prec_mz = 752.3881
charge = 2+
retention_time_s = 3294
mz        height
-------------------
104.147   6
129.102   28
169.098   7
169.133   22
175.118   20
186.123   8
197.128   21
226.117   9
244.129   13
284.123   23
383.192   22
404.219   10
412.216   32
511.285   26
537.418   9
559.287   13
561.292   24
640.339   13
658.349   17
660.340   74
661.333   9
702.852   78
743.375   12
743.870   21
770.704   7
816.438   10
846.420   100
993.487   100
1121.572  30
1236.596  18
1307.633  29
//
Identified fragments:
169.098: int PA
169.133: a2
175.118: y1
197.128: b2
244.129: int DK
284.123: int PAD
383.192: b4
404.219: y3
412.216: int PADK
511.285: b5
559.287: int PADKF
561.292: y9++
640.339: b6-H2O
658.349: b6
660.340: y6
702.852: y12++
743.375: precursor-H2O++
743.870: precursor-NH3++
846.420: y7
993.487: y8
1121.572: y9
1236.596: y10
1307.633: y11
Suggested sequence: VPADKFWGAQTQR 0.99
Molecular formula: C68H102N20O19
Precursor mass error: -0.9 ppm
Share of listed intensity explained: 89%
From protein: Fumarate hydratase class II (fumC, A0ABM5M0W0)
Residues: 15-27
Taxon: Bacillus atrophaeus
Precursor neutral mass: 1502.762 Da

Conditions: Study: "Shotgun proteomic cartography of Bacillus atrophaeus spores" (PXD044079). The sample was taken from Bacillus atrophaeus ATCC 9372. Experimental condition: strain: ATCC 9372; material: spores; extract: SDS-PAGE single band, trypsin digest. The protease used was trypsin. These spectra were measured on Q Exactive HF.